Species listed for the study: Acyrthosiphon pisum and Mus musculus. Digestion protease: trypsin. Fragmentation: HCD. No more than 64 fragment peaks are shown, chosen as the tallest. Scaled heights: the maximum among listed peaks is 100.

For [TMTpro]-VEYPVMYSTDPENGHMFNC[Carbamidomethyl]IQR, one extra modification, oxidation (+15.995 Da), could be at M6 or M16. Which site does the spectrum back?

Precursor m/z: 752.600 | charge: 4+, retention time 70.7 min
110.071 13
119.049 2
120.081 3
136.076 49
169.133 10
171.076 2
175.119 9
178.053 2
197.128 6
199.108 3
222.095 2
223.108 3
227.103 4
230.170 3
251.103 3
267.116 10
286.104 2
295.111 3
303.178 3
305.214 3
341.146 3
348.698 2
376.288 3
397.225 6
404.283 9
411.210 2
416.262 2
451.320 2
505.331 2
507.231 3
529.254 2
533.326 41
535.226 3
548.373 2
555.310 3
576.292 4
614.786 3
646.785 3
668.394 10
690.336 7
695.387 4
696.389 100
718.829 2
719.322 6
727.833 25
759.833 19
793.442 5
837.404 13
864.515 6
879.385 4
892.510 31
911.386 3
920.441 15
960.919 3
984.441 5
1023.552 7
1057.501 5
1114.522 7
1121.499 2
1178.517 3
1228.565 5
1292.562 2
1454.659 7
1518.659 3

The modified residue is M16: [TMTpro]-VEYPVMYSTDPENGHM[Oxidation]FNC[Carbamidomethyl]IQR. The modification must be on M16, not on M6, to fit y12 2+ at 759.833, y7 at 984.441 and b6 at 1023.552.

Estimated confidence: very high
Assignments: {"y1": 175.119, "y2": 303.178, "y3": 416.262, "y4": 576.292, "y5": 690.336, "y6": 837.404, "y7": 984.441, "y8": 1121.499, "y9": 1178.517, "y10": 1292.562, "y10 2+": 646.785, "y12": 1518.659, "y12 2+": 759.833, "y15 2+": 911.386, "b1": 404.283, "b2": 533.326, "b3": 696.389, "b4": 793.442, "b5": 892.510, "b6": 1023.552, "y7-CH4SO": 920.441, "y8-CH4SO": 1057.501, "y9-CH4SO": 1114.522, "y10-CH4SO": 1228.565, "y10-CH4SO 2+": 614.786, "y12-CH4SO": 1454.659, "y12-CH4SO 2+": 727.833, "y15-CH4SO 2+": 879.385, "a1": 376.288, "a2": 505.331, "a3": 668.394, "a5": 864.515, "int PV-CO": 169.133, "int PV": 197.128, "int PE-CO": 199.108, "int YS-CO": 223.108, "int PE": 227.103, "int YS": 251.103, "int MY-CO": 267.116, "int MY": 295.111, "int PEN": 341.146, "int PENGH": 535.226, "immonium H": 110.071, "immonium F": 120.081, "immonium Y": 136.076, "tag ion": 305.214}